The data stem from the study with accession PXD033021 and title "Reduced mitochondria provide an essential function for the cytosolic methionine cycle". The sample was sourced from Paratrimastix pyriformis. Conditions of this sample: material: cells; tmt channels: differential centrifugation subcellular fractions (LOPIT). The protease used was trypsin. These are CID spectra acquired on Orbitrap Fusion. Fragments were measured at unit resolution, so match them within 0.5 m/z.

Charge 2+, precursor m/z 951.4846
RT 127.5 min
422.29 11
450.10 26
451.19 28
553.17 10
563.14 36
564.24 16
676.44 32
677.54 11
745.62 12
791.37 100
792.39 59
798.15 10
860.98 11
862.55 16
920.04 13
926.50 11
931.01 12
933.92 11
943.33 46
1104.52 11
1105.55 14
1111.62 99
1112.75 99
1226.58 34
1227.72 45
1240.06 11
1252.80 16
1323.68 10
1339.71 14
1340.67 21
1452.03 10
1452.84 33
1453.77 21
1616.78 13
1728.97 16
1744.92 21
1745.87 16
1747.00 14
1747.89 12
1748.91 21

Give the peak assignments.
422.29 (a2) | 450.10 (b2) | 451.19 (y3) | 563.14 (b3) | 564.24 (b3 13C) | 676.44 (b4) | 677.54 (b4 13C) | 791.37 (b5) | 792.39 (b5 13C) | 798.15 (y6) | 862.55 (b6) | 926.50 (y7) | 943.33 (parent-NH3 2+) | 1104.52 (b8) | 1111.62 (y9) | 1226.58 (y10) | 1339.71 (y11) | 1452.84 (y12) | 1453.77 (y12 13C)

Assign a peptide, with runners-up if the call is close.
{"[TMT6plex]-GYLIDANQFAEFER": "high"}